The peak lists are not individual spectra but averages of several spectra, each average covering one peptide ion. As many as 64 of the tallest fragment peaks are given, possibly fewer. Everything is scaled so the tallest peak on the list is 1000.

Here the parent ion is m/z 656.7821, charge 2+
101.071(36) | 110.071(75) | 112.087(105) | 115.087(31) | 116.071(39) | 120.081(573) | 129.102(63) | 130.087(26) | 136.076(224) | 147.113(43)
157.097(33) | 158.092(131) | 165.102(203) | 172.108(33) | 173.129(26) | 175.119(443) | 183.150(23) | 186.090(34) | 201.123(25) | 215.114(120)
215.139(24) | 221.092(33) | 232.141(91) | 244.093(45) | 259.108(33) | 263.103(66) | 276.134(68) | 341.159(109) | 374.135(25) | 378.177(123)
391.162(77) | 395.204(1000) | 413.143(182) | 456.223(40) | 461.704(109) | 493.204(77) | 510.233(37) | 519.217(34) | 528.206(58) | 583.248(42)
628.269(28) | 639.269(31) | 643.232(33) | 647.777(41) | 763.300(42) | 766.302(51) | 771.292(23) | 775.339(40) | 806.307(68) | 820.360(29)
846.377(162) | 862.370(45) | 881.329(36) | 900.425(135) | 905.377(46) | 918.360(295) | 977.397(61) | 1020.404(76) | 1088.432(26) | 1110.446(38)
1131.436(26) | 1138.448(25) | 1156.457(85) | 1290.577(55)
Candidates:
1. FQDVGSFDYGR with a sodium ion in place of a proton (+21.982 Da); the site is not settled (confident)
From protein: Outer membrane porin C (ompC, P06996)
Position in protein: 103-113
What each peak is: Imm-Q (101.07); Imm-R-17 (112.09); Imm-F (120.08); int(VG-28) (129.10); Imm-Y (136.08); int(VG) (157.10); y1-17 (158.09); y1 (175.12); y2-17 (215.11); int(YG) (221.09); y2 (232.14); b2-17 (259.11); int(FD) (263.10); b2 (276.13); y3-17 (378.18); y3 (395.20); b3 (413.14); y4-17 (493.20); y4 (510.23); y9^2 (519.22); y10^2 (583.25); prec-18^2 (647.78); y8 (900.43); b8 (918.36); y9-17 (1020.40); a10 (1110.45); b10 (1138.45)

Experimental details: Sample species: Escherichia coli. Frag. method: HCD.